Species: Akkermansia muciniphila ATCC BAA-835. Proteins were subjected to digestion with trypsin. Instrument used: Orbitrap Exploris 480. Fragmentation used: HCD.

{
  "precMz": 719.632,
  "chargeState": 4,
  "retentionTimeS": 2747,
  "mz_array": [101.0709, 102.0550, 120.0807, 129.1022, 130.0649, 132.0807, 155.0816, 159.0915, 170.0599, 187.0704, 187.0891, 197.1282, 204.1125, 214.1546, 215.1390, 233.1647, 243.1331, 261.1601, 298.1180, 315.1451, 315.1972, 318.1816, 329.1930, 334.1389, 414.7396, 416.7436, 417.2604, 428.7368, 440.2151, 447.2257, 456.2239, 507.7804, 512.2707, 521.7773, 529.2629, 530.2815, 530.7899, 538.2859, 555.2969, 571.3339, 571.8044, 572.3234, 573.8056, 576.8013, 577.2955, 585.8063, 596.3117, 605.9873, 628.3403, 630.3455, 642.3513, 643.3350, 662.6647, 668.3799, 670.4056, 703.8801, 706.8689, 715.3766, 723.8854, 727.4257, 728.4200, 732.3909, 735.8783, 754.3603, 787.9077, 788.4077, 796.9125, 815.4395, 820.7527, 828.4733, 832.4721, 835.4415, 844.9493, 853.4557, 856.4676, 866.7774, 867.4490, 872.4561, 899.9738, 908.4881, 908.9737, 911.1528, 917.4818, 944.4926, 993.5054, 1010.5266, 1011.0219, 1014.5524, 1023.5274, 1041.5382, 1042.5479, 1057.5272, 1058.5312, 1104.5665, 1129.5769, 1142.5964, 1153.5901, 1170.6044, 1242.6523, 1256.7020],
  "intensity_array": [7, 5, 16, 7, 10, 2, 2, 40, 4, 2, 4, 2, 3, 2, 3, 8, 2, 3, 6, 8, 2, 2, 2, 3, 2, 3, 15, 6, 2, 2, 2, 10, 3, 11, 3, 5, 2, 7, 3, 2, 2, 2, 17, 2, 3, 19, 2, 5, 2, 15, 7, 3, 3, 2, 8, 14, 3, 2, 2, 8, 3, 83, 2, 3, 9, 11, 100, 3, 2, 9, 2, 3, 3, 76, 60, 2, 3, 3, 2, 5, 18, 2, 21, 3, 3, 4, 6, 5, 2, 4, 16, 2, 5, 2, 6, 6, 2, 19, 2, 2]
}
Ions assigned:
y3+ 329.1930
y5+ 572.3234
y7+ 832.4721
y7++ 416.7436
y9++ 538.2859
y10++ 573.8056
y11++ 630.3455
y12++ 703.8801
y13++ 732.3909
y14++ 796.9125
y15++ 853.4557
y16++ 917.4818
y17++ 1010.5266
y23+++ 872.4561
b2+ 261.1601
b3+ 417.2604
b5+ 571.3339
b6+ 670.4056
b7+ 727.4257
b8+ 856.4676
b8++ 428.7368
b9+ 1042.5479
b9++ 521.7773
b10+ 1170.6044
b10++ 585.8063
b11++ 642.3513
b12++ 706.8689
y5-NH3+ 555.2969
y6-NH3+ 668.3799
y8-NH3+ 944.4926
y9-NH3+ 1058.5312
y10-NH3+ 1129.5769
y11-NH3+ 1242.6523
y14-H2O++ 787.9077
y15-NH3++ 844.9493
y16-NH3++ 908.9737
b10-H2O++ 576.8013
b10-NH3++ 577.2955
a2+ 233.1647
a8+ 828.4733
a9+ 1014.5524
p-NH3++++ 715.3766
int. PG 155.0816
int. GE 187.0704
int. IE-CO 215.1390
int. IE 243.1331
int. WQ 315.1451
int. GFL 318.1816
int. EGF 334.1389
int. PGVGE 440.2151
int. IEGF 447.2257
imm(Q) 101.0709
imm(E) 102.0550
imm(F) 120.0807
imm(W) 159.0915
y14-H2O++ iso1 788.4077
y17++ iso1 1011.0219
Best candidate: FIRPGVGEWQIEGFLANEFISRGPR [0.99]
PTMs: none
Molecular formula: C133H199N37O35
Cleavages seen: 17 of 24
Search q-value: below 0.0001
Measured neutral mass: 2874.499 Da
Stretches of unproven order: F1-I2, P4-G5, N17-E18, F19-I20, S21-R22, G23-R25